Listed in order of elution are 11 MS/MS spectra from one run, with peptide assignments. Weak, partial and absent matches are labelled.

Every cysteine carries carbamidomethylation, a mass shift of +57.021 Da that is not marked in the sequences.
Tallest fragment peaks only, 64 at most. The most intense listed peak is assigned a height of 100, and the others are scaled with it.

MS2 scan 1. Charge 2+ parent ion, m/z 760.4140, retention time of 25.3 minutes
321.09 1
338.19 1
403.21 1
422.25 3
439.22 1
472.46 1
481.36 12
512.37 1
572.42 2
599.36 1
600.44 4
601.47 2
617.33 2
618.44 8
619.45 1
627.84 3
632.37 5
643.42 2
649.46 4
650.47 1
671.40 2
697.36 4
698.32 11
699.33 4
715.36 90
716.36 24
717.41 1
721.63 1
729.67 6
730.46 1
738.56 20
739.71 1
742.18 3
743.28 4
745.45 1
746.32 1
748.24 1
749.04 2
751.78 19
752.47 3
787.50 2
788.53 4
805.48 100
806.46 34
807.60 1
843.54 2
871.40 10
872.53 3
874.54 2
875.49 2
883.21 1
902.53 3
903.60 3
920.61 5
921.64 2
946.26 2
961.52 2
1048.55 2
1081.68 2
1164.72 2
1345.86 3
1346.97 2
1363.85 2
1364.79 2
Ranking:
#1 RTTLGAN[+0.9840]GVPITYR (near certain)
Calculated mass: 1518.8154 Da | Bonds covered: 4 of 13 | Taxon: Trypanosoma brucei | Neutral mass: 1518.813 Da
Interpreted peaks: 422.25 = y3-NH3, 600.44 = b6, 601.47 = b6 isotope, 649.46 = y5, 650.47 = y5 isotope, 697.36 = b7-H2O, 698.32 = b7-NH3, 699.33 = b7-NH3 isotope, 715.36 = b7, 716.36 = b7 isotope, 751.78 = prec-H2O++, 788.53 = y7-NH3, 805.48 = y7, 806.46 = y7 isotope, 843.54 = a9, 871.40 = b9, 872.53 = b9 isotope, 902.53 = y8-H2O, 920.61 = y8, 921.64 = y8 isotope, 1363.85 = y13, 1364.79 = y13 isotope

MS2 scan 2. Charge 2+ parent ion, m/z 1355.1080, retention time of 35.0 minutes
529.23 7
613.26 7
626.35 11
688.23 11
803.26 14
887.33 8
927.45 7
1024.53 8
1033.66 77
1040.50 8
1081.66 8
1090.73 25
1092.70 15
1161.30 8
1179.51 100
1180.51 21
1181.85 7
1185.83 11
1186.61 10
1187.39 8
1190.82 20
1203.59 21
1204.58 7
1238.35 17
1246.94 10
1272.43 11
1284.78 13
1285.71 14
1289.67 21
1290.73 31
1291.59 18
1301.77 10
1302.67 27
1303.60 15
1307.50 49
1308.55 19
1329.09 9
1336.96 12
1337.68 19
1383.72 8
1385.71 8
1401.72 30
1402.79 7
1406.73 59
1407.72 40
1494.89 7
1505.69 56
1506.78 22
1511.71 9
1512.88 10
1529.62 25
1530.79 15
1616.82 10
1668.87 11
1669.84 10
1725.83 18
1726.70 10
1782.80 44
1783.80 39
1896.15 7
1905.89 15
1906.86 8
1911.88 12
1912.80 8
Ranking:
#1 SQLAENPGEGGYVVQSCEDQNDALK at M+1 (near certain)
Calculated mass: 2707.2032 Da | Bonds covered: 13 of 24 | Taxon: Trypanosoma brucei | Neutral mass: 2708.201 Da (M+1 peak)
Interpreted peaks: 529.23 = b5, 626.35 = b6-NH3, 1024.53 = y19-H2O++, 1033.66 = y19++, 1040.50 = b11, 1081.66 = y20-H2O++, 1090.73 = y20++, 1092.70 = y9, 1179.51 = y10, 1180.51 = y10 isotope, 1190.82 = y22++, 1203.59 = b12, 1204.58 = b12 isotope, 1285.71 = b13-NH3, 1289.67 = y11-H2O, 1302.67 = b13, 1303.60 = b13 isotope, 1307.50 = y11, 1308.55 = y11 isotope, 1383.72 = b14-H2O, 1401.72 = b14, 1402.79 = b14 isotope, 1406.73 = y12, 1407.72 = y12 isotope, 1505.69 = y13, 1506.78 = y13 isotope, 1511.71 = b15-H2O, 1529.62 = b15, 1530.79 = b15 isotope, 1616.82 = b16, 1668.87 = y14, 1669.84 = y14 isotope, 1725.83 = y15, 1726.70 = y15 isotope, 1782.80 = y16, 1783.80 = y16 isotope, 1905.89 = b18, 1906.86 = b18 isotope, 1911.88 = y17, 1912.80 = y17 isotope

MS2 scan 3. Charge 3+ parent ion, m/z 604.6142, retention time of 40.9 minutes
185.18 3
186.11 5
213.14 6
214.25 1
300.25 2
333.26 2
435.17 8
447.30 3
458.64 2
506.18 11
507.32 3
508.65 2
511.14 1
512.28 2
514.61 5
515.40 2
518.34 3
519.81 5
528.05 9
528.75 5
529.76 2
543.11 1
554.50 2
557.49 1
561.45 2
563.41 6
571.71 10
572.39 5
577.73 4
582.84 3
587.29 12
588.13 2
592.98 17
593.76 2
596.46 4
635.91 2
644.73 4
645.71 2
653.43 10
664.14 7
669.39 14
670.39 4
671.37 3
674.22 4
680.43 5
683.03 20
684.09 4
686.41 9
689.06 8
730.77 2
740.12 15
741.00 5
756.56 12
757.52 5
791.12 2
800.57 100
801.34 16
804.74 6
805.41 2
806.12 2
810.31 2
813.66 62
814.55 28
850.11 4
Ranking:
#1 GQFNPIHNFSYAMER at M+1 (very likely)
#2 GQFN[+0.9840]PIHNFSYAMER (long shot)
The 1 Da shift has two readings: isotope or deamidation.
Calculated mass: 1809.8257 Da | Bonds covered: 8 of 14 | Taxon: Trypanosoma brucei | Neutral mass: 1810.821 Da (M+1 peak)
Interpreted peaks, taking the likeliest candidate: 186.11 = b2, 435.17 = y3, 447.30 = b4, 506.18 = y4, 507.32 = y4 isotope, 528.05 = b9++, 571.71 = b10++, 577.73 = y9++, 653.43 = b11++, 669.39 = y5, 670.39 = y5 isotope, 683.03 = y11++, 689.06 = b12++, 740.12 = y12++, 756.56 = y6, 757.52 = y6 isotope, 813.66 = y13++

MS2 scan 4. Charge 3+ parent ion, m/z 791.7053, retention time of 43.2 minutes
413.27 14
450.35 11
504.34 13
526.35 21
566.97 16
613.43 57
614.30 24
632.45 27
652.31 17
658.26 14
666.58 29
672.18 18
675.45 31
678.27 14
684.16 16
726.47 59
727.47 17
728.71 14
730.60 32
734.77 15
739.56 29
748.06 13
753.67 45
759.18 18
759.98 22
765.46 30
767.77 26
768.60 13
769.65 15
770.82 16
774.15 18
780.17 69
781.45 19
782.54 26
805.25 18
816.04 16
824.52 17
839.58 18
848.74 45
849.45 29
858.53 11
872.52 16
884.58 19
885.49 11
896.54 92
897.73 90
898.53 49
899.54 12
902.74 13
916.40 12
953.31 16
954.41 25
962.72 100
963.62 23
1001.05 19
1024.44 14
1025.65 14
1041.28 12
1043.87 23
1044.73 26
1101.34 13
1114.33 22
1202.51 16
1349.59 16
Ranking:
#1 N[+0.9840]GNYEVSHEGNFQGLLSLHEK (very likely)
#2 NGN[+0.9840]YEVSHEGNFQGLLSLHEK (long shot)
Too few site-determining ions to place the modification firmly.
Calculated mass: 2372.1033 Da | Bonds covered: 15 of 20 | Taxon: Trypanosoma brucei | Neutral mass: 2372.094 Da
Interpreted peaks, taking the likeliest candidate: 413.27 = y3, 450.35 = b4, 526.35 = y4, 613.43 = y5, 614.30 = y5 isotope, 672.18 = y12++, 675.45 = b12++, 678.27 = b6, 726.47 = y6, 727.47 = y6 isotope, 730.60 = b13-H2O++, 734.77 = y19+++, 739.56 = b13++, 753.67 = y20+++, 765.46 = b7, 767.77 = b14++, 805.25 = y14++, 824.52 = b15++, 839.58 = y7, 848.74 = y15++, 896.54 = y8, 962.72 = y17++, 1024.44 = y9, 1101.34 = y19++, 1114.33 = b20++, 1202.51 = b11, 1349.59 = b12

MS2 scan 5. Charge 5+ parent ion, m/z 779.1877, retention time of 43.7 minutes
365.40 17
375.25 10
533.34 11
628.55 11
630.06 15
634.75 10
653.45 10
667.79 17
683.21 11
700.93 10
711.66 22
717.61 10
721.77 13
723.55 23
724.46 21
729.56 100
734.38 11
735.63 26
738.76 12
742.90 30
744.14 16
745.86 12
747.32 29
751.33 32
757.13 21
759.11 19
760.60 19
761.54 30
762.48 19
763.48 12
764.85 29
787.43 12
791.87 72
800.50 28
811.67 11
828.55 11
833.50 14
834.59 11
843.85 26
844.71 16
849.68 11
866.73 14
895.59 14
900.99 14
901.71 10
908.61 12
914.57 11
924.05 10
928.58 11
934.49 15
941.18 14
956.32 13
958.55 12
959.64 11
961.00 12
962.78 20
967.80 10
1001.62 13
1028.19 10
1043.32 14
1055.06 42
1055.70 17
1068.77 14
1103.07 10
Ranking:
#1 IICGTHGAGIVAHQTAVNSSDNPMLSSVTTAAPAADLSR at M+1 (likely)
#2 IICGTHGAGIVAHQTAVNSSDN[+0.9840]PMLSSVTTAAPAADLSR (long shot)
The 1 Da shift has two readings: isotope or deamidation.
Taxon: Trypanosoma brucei | Neutral mass: 3890.902 Da (M+1 peak)
Interpreted peaks, taking the likeliest candidate: 375.25 = y3, 729.56 = y7, 759.11 = b15++, 800.50 = y8, 1055.06 = b32+++

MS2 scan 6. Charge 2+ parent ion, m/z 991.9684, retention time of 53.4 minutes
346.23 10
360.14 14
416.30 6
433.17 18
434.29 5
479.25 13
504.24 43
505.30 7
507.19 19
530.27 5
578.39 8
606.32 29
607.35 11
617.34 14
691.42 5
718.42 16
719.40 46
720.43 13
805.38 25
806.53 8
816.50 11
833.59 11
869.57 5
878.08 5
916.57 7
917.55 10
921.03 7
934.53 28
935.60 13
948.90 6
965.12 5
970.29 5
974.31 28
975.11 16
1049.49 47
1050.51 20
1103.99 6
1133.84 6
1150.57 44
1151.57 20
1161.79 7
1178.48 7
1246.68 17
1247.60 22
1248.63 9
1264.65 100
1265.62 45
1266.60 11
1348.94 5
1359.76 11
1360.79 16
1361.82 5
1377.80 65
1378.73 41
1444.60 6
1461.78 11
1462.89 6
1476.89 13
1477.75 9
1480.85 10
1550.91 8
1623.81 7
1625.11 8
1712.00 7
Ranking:
#1 PMMFVLNTDESTIASGNR (near certain)
Calculated mass: 1981.9237 Da | Bonds covered: 13 of 17 | Taxon: Trypanosoma brucei | Neutral mass: 1981.922 Da
Interpreted peaks: 346.23 = y3, 360.14 = b3, 416.30 = y4-NH3, 433.17 = y4, 434.29 = y4 isotope, 479.25 = a4, 504.24 = y5, 505.30 = y5 isotope, 507.19 = b4, 578.39 = a5, 606.32 = b5, 607.35 = b5 isotope, 617.34 = y6, 691.42 = a6, 718.42 = y7, 719.40 = b6, 720.43 = b6 isotope, 805.38 = y8, 806.53 = y8 isotope, 816.50 = b7-NH3, 833.59 = b7, 878.08 = y16++, 917.55 = b8-NH3 or y9-NH3, 934.53 = b8 or y9, 1049.49 = y10, 1050.51 = y10 isotope, 1150.57 = y11, 1151.57 = y11 isotope, 1178.48 = b10, 1246.68 = y12-H2O, 1247.60 = b11-H2O or y12-NH3, 1264.65 = y12, 1359.76 = y13-H2O, 1377.80 = y13, 1378.73 = y13 isotope, 1461.78 = b13-H2O, 1462.89 = b13-H2O isotope, 1476.89 = y14, 1477.75 = y14 isotope, 1550.91 = b14, 1623.81 = y15

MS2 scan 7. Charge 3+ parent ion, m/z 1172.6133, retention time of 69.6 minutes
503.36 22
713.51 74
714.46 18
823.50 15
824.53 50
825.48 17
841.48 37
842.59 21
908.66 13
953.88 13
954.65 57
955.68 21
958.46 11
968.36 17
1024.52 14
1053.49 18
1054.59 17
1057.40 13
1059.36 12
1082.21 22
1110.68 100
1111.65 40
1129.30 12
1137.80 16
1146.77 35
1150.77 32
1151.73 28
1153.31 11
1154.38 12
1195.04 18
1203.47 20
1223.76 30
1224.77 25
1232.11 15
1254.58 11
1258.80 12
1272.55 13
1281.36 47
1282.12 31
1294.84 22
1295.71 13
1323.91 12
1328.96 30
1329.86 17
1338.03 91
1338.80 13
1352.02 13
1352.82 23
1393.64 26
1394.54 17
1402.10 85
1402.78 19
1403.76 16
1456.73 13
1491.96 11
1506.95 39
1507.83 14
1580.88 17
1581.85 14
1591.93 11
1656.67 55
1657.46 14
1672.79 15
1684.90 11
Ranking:
#1 LEEAIRPTTALVSCMYVNN[+0.9840]EIGVIQPIGEIGK (toss-up)
#2 LEEAIRPTTALVSCMYVN[+0.9840]NEIGVIQPIGEIGK (long shot)
Taxon: Trypanosoma brucei | Neutral mass: 3514.818 Da
Interpreted peaks, taking the likeliest candidate: 503.36 = y5, 713.51 = y7, 714.46 = y7 isotope, 823.50 = y8-H2O, 824.53 = y8-NH3, 825.48 = y8-NH3 isotope, 841.48 = y8, 842.59 = y8 isotope, 954.65 = y9, 955.68 = y9 isotope, 968.36 = b17++, 1110.68 = y11, 1223.76 = y12, 1224.77 = y12 isotope, 1232.11 = b22++, 1294.84 = b12 or y24-H2O++, 1338.03 = b24++, 1352.82 = y13, 1402.10 = b25++, 1581.85 = y15, 1656.67 = b30++, 1672.79 = b15

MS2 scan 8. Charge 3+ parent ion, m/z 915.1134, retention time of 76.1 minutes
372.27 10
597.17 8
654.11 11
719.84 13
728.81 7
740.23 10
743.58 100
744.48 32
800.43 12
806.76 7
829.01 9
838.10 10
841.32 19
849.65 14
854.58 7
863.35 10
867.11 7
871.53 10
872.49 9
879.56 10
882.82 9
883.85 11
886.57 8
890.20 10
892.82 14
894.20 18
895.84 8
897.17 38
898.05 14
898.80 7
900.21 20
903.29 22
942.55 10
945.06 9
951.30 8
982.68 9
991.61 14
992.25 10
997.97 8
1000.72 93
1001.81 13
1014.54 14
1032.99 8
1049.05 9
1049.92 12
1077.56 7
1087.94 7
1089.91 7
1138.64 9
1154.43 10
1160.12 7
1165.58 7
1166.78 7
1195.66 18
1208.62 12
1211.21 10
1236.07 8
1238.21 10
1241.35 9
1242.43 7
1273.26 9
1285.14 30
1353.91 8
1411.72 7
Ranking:
#1 QLGMDHALEEALM[+15.9949]LSSEQPPLNFR at M+1 (likely)
#2 QLGM[+15.9949]DHALEEALMLSSEQPPLNFR at M+1 (long shot)
Too few site-determining ions to place the modification firmly.
Neutral mass: 2742.318 Da (M+1 peak)
Interpreted peaks, taking the likeliest candidate: 728.81 = b13++, 743.58 = y6, 744.48 = y6 isotope, 854.58 = y7-NH3, 871.53 = y7, 982.68 = y8-H2O, 991.61 = b18-H2O++, 1000.72 = y8 or b18++, 1049.05 = b19++, 1154.43 = b21++, 1195.66 = b11, 1211.21 = b22++

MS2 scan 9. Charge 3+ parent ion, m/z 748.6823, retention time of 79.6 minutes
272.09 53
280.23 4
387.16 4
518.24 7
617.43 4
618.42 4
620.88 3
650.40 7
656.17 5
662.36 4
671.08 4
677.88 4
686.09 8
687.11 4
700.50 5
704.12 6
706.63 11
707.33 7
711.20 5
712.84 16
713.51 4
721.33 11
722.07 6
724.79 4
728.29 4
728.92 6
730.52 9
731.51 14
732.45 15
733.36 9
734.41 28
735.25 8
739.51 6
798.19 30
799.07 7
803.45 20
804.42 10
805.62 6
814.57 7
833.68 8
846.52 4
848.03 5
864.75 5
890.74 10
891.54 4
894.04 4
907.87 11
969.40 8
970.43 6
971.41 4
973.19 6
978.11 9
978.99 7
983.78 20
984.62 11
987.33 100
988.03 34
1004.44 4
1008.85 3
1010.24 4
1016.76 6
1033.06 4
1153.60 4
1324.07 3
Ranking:
#1 YDWNAGLAISTNLADVMDPR with a sodium ion in place of a proton (+21.982 Da) (unlocalised) (very likely)
Taxon: Trypanosoma brucei | Neutral mass: 2243.025 Da
Interpreted peaks: 272.09 = y2, 387.16 = y3, 518.24 = y4, 617.43 = y5, 620.88 = y11++, 650.40 = b5, 707.33 = b6, 712.84 = y13++, 798.19 = y15++, 803.45 = b7-NH3, 804.42 = b7-NH3 isotope, 814.57 = b15++, 833.68 = y16++, 890.74 = y17++, 978.11 = b18-H2O++, 983.78 = y18++, 987.33 = b18++, 1004.44 = b9, 1153.60 = y10

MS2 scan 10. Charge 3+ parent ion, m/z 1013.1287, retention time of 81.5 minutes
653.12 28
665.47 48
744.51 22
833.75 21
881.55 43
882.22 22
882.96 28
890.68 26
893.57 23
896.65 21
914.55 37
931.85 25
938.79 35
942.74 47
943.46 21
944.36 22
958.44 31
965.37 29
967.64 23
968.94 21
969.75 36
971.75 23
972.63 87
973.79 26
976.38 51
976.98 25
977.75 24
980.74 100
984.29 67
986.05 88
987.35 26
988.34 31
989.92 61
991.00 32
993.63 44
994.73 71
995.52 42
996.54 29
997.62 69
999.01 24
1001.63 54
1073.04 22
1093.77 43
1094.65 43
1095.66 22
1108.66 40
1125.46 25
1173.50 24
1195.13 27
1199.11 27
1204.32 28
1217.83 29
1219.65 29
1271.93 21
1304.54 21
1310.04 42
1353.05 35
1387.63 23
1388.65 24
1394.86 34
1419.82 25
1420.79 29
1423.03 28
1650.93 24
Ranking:
#1 QGTFDEAFTNYITEDPVTNDIFVDER at M+1 (toss-up)
#2 QGTFDEAFTN[+0.9840]YITEDPVTNDIFVDER (long shot)
The 1 Da shift has two readings: isotope or deamidation.
Neutral mass: 3036.364 Da (M+1 peak)
Interpreted peaks, taking the likeliest candidate: 653.12 = y11++, 665.47 = y5, 882.22 = y15++, 893.57 = y7, 896.65 = b8, 965.37 = b17++, 997.62 = b9, 1108.66 = y9, 1304.54 = y11, 1310.04 = b23++, 1387.63 = b12, 1388.65 = b12 isotope, 1419.82 = y12, 1423.03 = b25-H2O++

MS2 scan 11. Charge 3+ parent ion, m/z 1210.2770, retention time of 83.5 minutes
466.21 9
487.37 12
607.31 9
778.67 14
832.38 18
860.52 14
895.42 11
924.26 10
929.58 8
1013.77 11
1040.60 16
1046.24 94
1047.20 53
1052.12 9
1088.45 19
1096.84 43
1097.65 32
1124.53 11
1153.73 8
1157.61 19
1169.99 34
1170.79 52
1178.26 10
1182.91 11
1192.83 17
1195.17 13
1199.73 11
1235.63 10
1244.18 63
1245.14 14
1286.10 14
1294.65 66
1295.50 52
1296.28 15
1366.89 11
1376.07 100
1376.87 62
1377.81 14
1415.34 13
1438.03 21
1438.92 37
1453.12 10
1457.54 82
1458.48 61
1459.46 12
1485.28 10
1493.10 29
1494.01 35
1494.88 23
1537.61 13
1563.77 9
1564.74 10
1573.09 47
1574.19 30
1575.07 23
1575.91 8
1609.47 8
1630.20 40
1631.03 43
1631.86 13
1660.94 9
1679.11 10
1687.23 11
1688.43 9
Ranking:
#1 VGVLNCAYYTFFTPFSGQHPALGAVELSLSPQ[+0.9840]R at M+1 (toss-up)
#2 VGVLNCAYYTFFTPFSGQ[+0.9840]HPALGAVELSLSPQR at M+1 (long shot)
Taxon: Trypanosoma brucei | Neutral mass: 3627.809 Da (M+1 peak)
Interpreted peaks, taking the likeliest candidate: 466.21 = b5-NH3 or y8++, 1040.60 = b9, 1096.84 = y21++, 1124.53 = b10-NH3, 1157.61 = y11, 1170.79 = y22++, 1244.18 = y23++, 1294.65 = y24++, 1376.07 = y25++, 1438.92 = y14, 1457.54 = y26++, 1493.10 = y27++, 1573.09 = y28++, 1630.20 = y29++, 1687.23 = y30++

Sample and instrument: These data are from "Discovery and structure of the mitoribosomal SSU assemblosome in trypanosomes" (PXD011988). Biological source: Trypanosoma brucei brucei TREU927. The sample: strain: TREU927; material: affinity-purified mitoribosomal small subunit assembly intermediate. Proteolysis: trypsin. What were the spectra measured on? LTQ Orbitrap Elite. Expect fragment mass errors of up to 0.5 m/z.